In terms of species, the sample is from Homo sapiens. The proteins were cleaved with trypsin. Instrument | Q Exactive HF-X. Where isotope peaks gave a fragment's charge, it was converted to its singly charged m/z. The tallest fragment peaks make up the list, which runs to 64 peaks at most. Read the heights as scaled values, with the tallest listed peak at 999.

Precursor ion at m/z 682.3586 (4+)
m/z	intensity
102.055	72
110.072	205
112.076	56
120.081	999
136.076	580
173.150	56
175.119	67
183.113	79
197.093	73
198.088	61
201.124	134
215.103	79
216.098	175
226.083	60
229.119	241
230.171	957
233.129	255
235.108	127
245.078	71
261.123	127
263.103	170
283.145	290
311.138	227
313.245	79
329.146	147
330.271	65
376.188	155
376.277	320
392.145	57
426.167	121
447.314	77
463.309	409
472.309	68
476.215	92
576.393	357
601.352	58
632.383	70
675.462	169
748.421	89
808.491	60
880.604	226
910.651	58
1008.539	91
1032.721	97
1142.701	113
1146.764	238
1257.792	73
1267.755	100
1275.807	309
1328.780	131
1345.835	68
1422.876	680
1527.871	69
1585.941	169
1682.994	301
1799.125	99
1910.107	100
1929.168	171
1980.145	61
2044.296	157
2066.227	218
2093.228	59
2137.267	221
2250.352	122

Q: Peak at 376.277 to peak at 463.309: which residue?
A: Measured gap 87.032 versus residue mass 87.032: a match to serine (S).

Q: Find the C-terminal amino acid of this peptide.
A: K, lysine.

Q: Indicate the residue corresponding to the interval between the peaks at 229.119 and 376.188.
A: The difference is 147.069, which corresponds to phenylalanine (F), residue mass 147.068.

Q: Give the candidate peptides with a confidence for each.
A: IDFYFDENPYFENK[+229.1629]VLSK[+229.1629] (confidence 99%)

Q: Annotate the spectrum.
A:
  376.277 y(1)
  463.309 y(2)
  576.393 y(3)
  675.462 y(4)
  1032.721 y(5)
  1146.764 y(6)
  1275.807 y(7)
  1422.876 y(8)
  1585.941 y(9)
  1682.994 y(10)
  229.119 b(2)
  376.188 b(3)
  1257.792 y(7)-H2O
  201.124 a(2)
  233.129 internal-PY-CO
  235.108 internal-DF-CO
  245.078 internal-DE
  261.123 internal-PY
  263.103 internal-DF
  283.145 internal-FY-CO
  311.138 internal-FY
  392.145 internal-FDE
  426.167 internal-DFY
  472.309 internal-NK[+229.1629]
  601.352 internal-ENK[+229.1629]
  748.421 internal-FENK[+229.1629]
  1008.539 internal-PYFENK[+229.1629]
  102.055 E immonium
  120.081 F immonium
  136.076 Y immonium
  230.171 tag ion